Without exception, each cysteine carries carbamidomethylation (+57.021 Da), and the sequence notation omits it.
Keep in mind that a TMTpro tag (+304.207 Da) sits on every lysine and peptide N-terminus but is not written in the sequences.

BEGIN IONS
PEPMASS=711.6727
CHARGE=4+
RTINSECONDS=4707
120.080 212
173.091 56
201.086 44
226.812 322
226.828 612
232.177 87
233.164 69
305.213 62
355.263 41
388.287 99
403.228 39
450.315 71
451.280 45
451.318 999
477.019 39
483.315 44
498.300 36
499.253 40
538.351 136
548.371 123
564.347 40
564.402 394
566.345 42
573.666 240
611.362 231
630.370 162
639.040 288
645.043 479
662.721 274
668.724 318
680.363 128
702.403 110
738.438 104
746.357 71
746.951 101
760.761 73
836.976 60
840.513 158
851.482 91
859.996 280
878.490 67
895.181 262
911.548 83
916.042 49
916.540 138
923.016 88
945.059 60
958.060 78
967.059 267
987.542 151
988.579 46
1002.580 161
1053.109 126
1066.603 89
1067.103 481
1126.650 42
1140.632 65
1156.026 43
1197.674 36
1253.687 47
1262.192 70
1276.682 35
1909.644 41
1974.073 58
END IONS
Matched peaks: {"451.32": "y1", "564.40": "y2", "840.51": "y4", "911.55": "y5", "483.32": "b3 2+", "746.95": "b7 2+", "498.30": "b7 3+", "860.00": "b9 2+", "573.67": "b9 3+", "916.54": "b10 2+", "611.36": "b10 3+", "967.06": "b11 2+", "645.04": "b11 3+", "1002.58": "b12 2+", "668.72": "b12 3+", "1067.10": "b13 2+", "1140.63": "b14 2+", "760.76": "b14 3+", "738.44": "b7-NH3 2+", "851.48": "b9-NH3 2+", "958.06": "b11-H2O 2+", "173.09": "internal TA", "201.09": "internal AE", "120.08": "imm(F)", "305.21": "intact tag"}
Assignment: KVEERELPELTAEFIK 99%
Modifications: only the fixed ones
Chemical formula: C111[13C]21H218N24[15N]6O37
Theoretical neutral mass: 2842.6626 Da
Share of listed intensity explained: 55%
Residues the ladder does not order: K1-E3, E4-L7, P8-E9

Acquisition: Digestion: trypsin. The mass spectrometer used for acquisition was Orbitrap Fusion Lumos.